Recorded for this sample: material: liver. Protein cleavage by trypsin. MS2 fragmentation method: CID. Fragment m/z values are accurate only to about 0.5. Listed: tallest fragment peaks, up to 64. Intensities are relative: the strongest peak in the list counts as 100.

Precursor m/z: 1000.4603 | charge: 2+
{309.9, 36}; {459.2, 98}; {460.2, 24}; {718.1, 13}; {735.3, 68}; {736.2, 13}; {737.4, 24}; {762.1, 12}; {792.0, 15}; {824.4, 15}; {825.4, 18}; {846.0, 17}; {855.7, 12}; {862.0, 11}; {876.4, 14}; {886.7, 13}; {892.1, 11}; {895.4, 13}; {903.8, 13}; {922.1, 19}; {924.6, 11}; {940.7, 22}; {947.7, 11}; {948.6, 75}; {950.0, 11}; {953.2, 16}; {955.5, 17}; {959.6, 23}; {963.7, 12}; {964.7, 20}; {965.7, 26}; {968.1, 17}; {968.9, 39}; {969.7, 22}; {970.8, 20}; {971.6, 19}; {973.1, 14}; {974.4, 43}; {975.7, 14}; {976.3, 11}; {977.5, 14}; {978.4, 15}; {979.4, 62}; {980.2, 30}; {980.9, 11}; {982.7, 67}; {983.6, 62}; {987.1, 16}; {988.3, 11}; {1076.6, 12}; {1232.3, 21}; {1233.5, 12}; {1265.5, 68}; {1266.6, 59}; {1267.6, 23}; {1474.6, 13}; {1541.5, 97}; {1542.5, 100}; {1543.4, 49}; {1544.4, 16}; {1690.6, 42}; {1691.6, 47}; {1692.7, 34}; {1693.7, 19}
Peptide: [Carbamidomethyl]-HDPSLQPWSASYDPGSAK - 65%; else H[Carbamidomethyl]DPSLQPWSASYDPGSAK - 20%; else HD[Carbamidomethyl]PSLQPWSASYDPGSAK - 5%
The peaks do not settle the modification site.
Neutral mass: 1998.906 Da
Fragment annotation for the leading candidate: {"459.2": "y5", "737.4": "y7", "824.4": "y8", "895.4": "y9", "982.7": "y10", "1265.5": "y12", "1690.6": "y16", "846.0": "y16 2+", "309.9": "b2", "735.3": "b6", "1541.5": "b13", "892.1": "b16 2+", "718.1": "b6-NH3", "460.2": "y5 iso1", "736.2": "b6 iso1", "1266.6": "y12 iso1", "1542.5": "b13 iso1", "1691.6": "y16 iso1"}